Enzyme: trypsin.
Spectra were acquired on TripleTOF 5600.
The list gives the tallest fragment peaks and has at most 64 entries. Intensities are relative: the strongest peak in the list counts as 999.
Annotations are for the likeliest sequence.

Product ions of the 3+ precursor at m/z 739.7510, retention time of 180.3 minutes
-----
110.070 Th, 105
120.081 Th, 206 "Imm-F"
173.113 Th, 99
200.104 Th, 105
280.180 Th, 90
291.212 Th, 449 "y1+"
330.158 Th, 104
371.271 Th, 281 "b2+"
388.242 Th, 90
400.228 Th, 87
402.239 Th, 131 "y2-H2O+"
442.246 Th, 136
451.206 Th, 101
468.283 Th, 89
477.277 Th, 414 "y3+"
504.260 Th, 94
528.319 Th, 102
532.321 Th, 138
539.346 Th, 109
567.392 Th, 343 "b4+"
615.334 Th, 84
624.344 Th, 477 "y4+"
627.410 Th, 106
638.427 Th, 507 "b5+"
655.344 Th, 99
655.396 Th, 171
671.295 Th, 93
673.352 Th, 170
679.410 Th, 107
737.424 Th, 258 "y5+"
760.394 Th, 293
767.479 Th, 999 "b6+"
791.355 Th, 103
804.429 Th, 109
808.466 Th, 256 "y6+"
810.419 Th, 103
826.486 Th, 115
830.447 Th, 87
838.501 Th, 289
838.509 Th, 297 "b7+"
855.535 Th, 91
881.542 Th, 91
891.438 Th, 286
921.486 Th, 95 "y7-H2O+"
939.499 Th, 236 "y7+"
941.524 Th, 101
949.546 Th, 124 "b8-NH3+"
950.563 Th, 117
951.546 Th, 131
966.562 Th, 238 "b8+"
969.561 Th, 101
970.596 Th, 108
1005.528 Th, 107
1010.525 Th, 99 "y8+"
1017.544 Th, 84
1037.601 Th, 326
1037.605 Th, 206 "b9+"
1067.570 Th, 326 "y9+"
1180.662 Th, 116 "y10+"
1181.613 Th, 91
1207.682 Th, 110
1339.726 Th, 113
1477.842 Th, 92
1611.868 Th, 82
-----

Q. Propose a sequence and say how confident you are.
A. {"[iTRAQ4plex]-ILPVAEAQALGAMALFGEK[iTRAQ4plex]": "95%"}

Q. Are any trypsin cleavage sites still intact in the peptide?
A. Missed sites: 0.